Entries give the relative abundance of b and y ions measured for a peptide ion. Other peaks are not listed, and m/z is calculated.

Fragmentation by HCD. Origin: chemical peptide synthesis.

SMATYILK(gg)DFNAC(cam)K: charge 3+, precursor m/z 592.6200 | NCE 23
m/z: 779.390; Int: 100.0 y12++
m/z: 219.080; Int: 23.0 b2+
m/z: 743.872; Int: 23.0 y11++
m/z: 780.396; Int: 19.0 b7+
m/z: 693.348; Int: 15.0 y10++
m/z: 754.319; Int: 12.0 y6+
m/z: 555.274; Int: 11.0 y8++
m/z: 611.816; Int: 10.0 y9++
m/z: 498.732; Int: 9.0 y7++
m/z: 290.117; Int: 6.0 b3+
m/z: 996.457; Int: 6.0 y7+
m/z: 639.292; Int: 5.0 y5+
m/z: 1109.541; Int: 5.0 y8+
m/z: 492.223; Int: 4.0 y4+
m/z: 307.143; Int: 3.0 y2+
m/z: 391.165; Int: 3.0 b4+
m/z: 844.910; Int: 3.0 y13++
m/z: 147.113; Int: 2.0 y1+
m/z: 378.181; Int: 2.0 y3+
m/z: 667.312; Int: 2.0 b6+
m/z: 554.228; Int: 1.0 b5+
m/z: 735.358; Int: 1.0 b12++
m/z: 1222.625; Int: 1.0 y9+

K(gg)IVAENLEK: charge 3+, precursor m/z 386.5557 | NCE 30
m/z: 703.362; Int: 100.0 y6+
m/z: 356.229; Int: 41.0 b2+
m/z: 632.325; Int: 31.0 y5+
m/z: 503.282; Int: 28.0 y4+
m/z: 276.155; Int: 20.0 y2+
m/z: 802.430; Int: 17.0 y7+
m/z: 455.298; Int: 16.0 b3+
m/z: 147.113; Int: 14.0 y1+
m/z: 389.239; Int: 13.0 y3+
m/z: 526.335; Int: 5.0 b4+
m/z: 401.719; Int: 2.0 y7++
m/z: 655.377; Int: 2.0 b5+
m/z: 769.420; Int: 2.0 b6+

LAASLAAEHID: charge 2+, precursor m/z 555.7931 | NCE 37
m/z: 185.128; Int: 100.0 b2+
m/z: 384.188; Int: 57.0 y3+
m/z: 655.305; Int: 32.0 y6+
m/z: 584.267; Int: 20.0 y5+
m/z: 256.166; Int: 18.0 b3+
m/z: 926.458; Int: 16.0 y9+
m/z: 343.198; Int: 15.0 b4+
m/z: 855.421; Int: 14.0 y8+
m/z: 513.230; Int: 13.0 y4+
m/z: 768.389; Int: 12.0 y7+
m/z: 997.495; Int: 9.0 y10+
m/z: 247.129; Int: 4.0 y2+
m/z: 864.457; Int: 4.0 b9+
m/z: 134.045; Int: 3.0 y1+

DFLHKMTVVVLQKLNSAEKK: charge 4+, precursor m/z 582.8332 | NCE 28
m/z: 629.380; Int: 100.0 y11++
m/z: 579.846; Int: 70.6 y10++
m/z: 678.914; Int: 70.6 y12++
m/z: 536.286; Int: 41.2 b9++
m/z: 486.752; Int: 35.3 b8++
m/z: 651.715; Int: 29.4 y17+++
m/z: 689.410; Int: 29.4 y18+++
m/z: 452.945; Int: 17.7 y12+++
m/z: 523.304; Int: 17.7 y9++
m/z: 585.821; Int: 17.7 b10++
m/z: 147.113; Int: 11.8 y1+
m/z: 263.103; Int: 11.8 b2+
m/z: 275.208; Int: 11.8 y2+
m/z: 419.922; Int: 11.8 y11+++
m/z: 437.218; Int: 11.8 b7++
m/z: 642.363; Int: 11.8 b11++
m/z: 728.448; Int: 11.8 y13++
m/z: 778.972; Int: 11.8 y14++
m/z: 563.331; Int: 5.9 y15+++
m/z: 606.029; Int: 5.9 y16+++
m/z: 676.362; Int: 5.9 y6+

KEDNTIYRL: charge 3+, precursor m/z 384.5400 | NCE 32
m/z: 451.266; Int: 100.0 y3+
m/z: 564.350; Int: 16.0 y4+
m/z: 288.203; Int: 9.0 y2+
m/z: 588.262; Int: 9.0 b5+
m/z: 373.172; Int: 7.0 b3+
m/z: 487.215; Int: 5.0 b4+
m/z: 132.102; Int: 4.0 y1+
m/z: 258.145; Int: 3.0 b2+

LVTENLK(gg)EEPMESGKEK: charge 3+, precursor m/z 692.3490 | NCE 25
m/z: 931.944; Int: 100.0 y15++
m/z: 905.440; Int: 19.0 y8+
m/z: 213.160; Int: 15.0 b2+
m/z: 453.223; Int: 14.0 y8++
m/z: 816.898; Int: 14.0 y13++
m/z: 981.478; Int: 11.0 y16++
m/z: 703.335; Int: 8.0 y11++
m/z: 881.420; Int: 7.0 y14++
m/z: 677.346; Int: 5.0 y6+
m/z: 1163.525; Int: 5.0 y10+
m/z: 548.304; Int: 4.0 y5+
m/z: 759.877; Int: 4.0 y12++
m/z: 1170.600; Int: 4.0 b9+
m/z: 147.113; Int: 3.0 y1+
m/z: 808.387; Int: 3.0 y7+
m/z: 1034.482; Int: 3.0 y9+
m/z: 1405.663; Int: 3.0 y11+
m/z: 314.207; Int: 2.0 b3+
m/z: 443.250; Int: 2.0 b4+
m/z: 461.272; Int: 2.0 y4+
m/z: 585.804; Int: 2.0 b9++
m/z: 1041.557; Int: 2.0 b8+
m/z: 517.745; Int: 1.0 y9++
m/z: 557.293; Int: 1.0 b5+